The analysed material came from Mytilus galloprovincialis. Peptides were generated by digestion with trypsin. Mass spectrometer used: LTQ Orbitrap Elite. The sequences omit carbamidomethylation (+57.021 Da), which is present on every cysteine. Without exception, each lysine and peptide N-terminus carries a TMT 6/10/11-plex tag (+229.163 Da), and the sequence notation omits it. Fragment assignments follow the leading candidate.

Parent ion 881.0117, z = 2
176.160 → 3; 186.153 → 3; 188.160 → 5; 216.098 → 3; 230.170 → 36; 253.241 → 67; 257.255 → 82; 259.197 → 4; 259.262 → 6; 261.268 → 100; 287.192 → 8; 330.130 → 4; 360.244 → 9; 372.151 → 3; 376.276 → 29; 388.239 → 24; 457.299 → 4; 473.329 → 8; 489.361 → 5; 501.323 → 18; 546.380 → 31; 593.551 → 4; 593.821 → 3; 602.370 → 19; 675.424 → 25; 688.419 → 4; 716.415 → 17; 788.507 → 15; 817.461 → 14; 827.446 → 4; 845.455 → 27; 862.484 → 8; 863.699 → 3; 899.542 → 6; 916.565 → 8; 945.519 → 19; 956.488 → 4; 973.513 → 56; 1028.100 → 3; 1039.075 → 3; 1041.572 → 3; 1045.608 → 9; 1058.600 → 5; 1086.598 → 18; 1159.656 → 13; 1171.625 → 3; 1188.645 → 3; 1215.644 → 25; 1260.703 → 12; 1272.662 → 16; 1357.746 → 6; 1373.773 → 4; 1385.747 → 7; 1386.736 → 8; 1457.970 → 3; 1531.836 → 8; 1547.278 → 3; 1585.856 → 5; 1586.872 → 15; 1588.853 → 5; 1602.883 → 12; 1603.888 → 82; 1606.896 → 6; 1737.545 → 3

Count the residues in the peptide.
Residue count: 12.

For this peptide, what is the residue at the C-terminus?
Lysine, symbol K.

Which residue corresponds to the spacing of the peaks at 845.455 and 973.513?
gap=128.058; residue=glutamine (Q); residue mass=128.059

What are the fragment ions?
b7 at 973.513; tag ion at 230.170; y3 at 546.380; y1 at 376.276; b6 at 845.455; y4 at 675.424; b9 at 1215.644; b2 at 388.239; a7 at 945.519; b4 at 602.370; b3 at 501.323; b8 at 1086.598; b5 at 716.415; b10 at 1272.662; y5 at 788.507; a6 at 817.461; y8 at 1159.656; y9 at 1260.703; y7 at 1045.608; a2 at 360.244; y6 at 916.565; a3 at 473.329; b1 at 287.192; b11 at 1385.747; a11 at 1357.746; y6-NH3 at 899.542; y2 at 489.361; a8 at 1058.600; a5 at 688.419; a1 at 259.197; b7-NH3 at 956.488; y10 at 1373.773; b6-H2O at 827.446; internal-TN at 216.098; internal-NEQ at 372.151

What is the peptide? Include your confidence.
GTLTNEQIEGIK (99%)

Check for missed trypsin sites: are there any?
No.

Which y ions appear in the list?
y1, y2, y3, y4, y5, y6, y7, y8, y9 and y10.

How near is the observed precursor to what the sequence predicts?
A theoretical m/z of 881.0116 puts the error at +0.2 ppm.